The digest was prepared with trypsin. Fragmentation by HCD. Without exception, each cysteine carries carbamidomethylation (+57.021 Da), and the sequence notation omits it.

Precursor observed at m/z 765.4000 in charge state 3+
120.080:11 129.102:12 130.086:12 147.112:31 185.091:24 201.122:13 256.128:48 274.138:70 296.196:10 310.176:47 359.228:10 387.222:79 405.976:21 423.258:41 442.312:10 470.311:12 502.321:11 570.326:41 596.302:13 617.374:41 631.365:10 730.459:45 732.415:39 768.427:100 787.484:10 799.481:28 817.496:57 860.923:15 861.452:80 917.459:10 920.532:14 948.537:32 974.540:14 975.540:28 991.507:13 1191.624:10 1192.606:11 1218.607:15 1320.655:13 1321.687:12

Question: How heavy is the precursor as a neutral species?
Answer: Result 2293.178 Da; calc: (m/z − 1.00728) × 3.

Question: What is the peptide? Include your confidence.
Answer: RISIFLSMQDEIETEEIIK
Certainty: firm, 99%
Lower-ranked matches: none

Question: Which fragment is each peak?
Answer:
- imm F, 120.080
- y1-H2O, 129.102
- y1-NH3, 130.086
- y1, 147.112
- int(IS), 201.122
- a4, 442.312
- b4, 470.311
- y4, 502.321
- b10++, 596.302
- b5, 617.374
- y5, 631.365
- b6, 730.459
- y6, 732.415
- b7-H2O, 799.481
- b7, 817.496
- y7, 861.452
- a8, 920.532
- b8, 948.537
- y8, 974.540
- b10, 1191.624
- y10, 1218.607
- b11, 1320.655

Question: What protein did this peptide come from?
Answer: 5-formyltetrahydrofolate cyclo-ligase (MTHFS, P49914), residues 51 to 69.

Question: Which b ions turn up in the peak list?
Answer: b4, b5, b6, b7, b8, b10 and b11.